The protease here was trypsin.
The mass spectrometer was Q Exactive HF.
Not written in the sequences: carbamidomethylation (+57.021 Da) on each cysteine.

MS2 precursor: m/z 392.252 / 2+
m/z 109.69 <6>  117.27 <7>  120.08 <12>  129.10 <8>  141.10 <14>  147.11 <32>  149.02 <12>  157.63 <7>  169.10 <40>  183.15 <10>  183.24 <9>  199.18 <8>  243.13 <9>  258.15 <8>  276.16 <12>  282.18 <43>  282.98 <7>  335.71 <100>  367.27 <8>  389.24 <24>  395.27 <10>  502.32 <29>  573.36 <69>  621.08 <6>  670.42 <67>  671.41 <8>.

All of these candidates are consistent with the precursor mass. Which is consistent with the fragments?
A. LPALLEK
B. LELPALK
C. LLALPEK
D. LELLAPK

Option A. Matches (b and y ions) = 9 for A, 4 for B, 4 for C and 4 for D.

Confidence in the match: firm
Matched peaks: {"y1": 147.11, "y2": 276.16, "y3": 389.24, "y4": 502.32, "y5": 573.36, "y6": 670.42, "y6^2": 335.71, "b3": 282.18, "b4": 395.27, "y1-18": 129.10, "y2-18": 258.15, "a2": 183.15, "internal PA-28": 141.10, "internal PA": 169.10, "internal LE": 243.13}